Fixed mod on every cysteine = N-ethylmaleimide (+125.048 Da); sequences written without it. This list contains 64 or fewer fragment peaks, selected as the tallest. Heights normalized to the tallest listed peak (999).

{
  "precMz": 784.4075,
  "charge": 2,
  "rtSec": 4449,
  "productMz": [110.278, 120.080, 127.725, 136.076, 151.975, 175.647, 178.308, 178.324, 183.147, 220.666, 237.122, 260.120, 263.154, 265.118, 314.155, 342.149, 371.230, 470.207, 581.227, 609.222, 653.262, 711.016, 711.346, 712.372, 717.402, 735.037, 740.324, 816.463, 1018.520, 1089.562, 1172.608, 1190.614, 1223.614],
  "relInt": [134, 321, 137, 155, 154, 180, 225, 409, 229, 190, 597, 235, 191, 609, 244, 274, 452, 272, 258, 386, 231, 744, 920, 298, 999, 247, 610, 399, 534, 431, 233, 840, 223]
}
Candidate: TYLTASDVPFLQGR (90%)
Theoretical neutral mass: 1566.8042 Da | Intensity explained: 41% | Bonds covered: 6 of 13 | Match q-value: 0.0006 | Observed mass: 1566.800 Da
Peak labels:
- Imm-F, 120.080
- Imm-Y, 136.076
- a2, 237.122
- b2, 265.118
- y6, 717.402
- y7, 816.463
- y9, 1018.520
- y10, 1089.562
- y11-H2O, 1172.608
- y11, 1190.614

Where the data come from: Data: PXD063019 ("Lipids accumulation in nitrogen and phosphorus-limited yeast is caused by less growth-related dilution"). The study's record names Yarrowia lipolytica and Rhodotorula toruloides. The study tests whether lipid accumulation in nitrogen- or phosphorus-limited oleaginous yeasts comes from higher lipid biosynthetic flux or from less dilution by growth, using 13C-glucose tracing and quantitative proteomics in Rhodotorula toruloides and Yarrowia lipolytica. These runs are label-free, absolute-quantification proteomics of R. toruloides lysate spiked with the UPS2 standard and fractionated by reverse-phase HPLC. Sample conditions: strain: IFO0880; material: cells; method: label-free data-dependent acquisition, Orbitrap Fusion Lumos. Protein cleavage by trypsin. Acquired with HCD fragmentation.